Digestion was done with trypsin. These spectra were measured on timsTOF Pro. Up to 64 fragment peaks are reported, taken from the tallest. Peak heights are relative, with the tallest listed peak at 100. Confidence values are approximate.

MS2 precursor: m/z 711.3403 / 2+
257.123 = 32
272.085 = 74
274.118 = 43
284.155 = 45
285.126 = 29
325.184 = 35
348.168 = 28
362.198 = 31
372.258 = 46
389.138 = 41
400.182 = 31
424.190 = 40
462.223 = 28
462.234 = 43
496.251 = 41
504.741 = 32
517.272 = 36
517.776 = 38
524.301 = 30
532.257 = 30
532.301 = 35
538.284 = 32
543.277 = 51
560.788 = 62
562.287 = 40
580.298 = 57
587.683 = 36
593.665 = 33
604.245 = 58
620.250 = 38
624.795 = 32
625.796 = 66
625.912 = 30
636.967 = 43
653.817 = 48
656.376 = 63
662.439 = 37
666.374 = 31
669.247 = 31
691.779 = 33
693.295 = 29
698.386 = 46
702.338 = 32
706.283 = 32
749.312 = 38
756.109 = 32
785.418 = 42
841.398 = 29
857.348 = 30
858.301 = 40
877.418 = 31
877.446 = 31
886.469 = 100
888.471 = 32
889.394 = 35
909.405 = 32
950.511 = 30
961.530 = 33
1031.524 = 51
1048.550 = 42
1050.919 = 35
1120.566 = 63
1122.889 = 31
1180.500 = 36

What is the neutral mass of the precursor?
The expression (m/z − 1.00728) × 2 evaluates to 1420.666 Da.

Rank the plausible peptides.
DWSFTEHFKPK
Estimated confidence: 98%

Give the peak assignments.
  274.118 a2+
  372.258 y3+
  389.138 b3+
  517.272 y8++
  517.776 y8++ iso1
  560.788 y9++
  653.817 y10++
  656.376 y5+
  702.338 prec-H2O++
  785.418 y6+
  886.469 y7+
  1120.566 y9+

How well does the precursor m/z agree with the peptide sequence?
Theory gives m/z 711.3461; the error is then -8.1 ppm.

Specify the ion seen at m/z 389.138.
That peak, m/z 389.138, is b3+: the first 3 residues (DWS), charge 1+.

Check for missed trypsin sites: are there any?
No.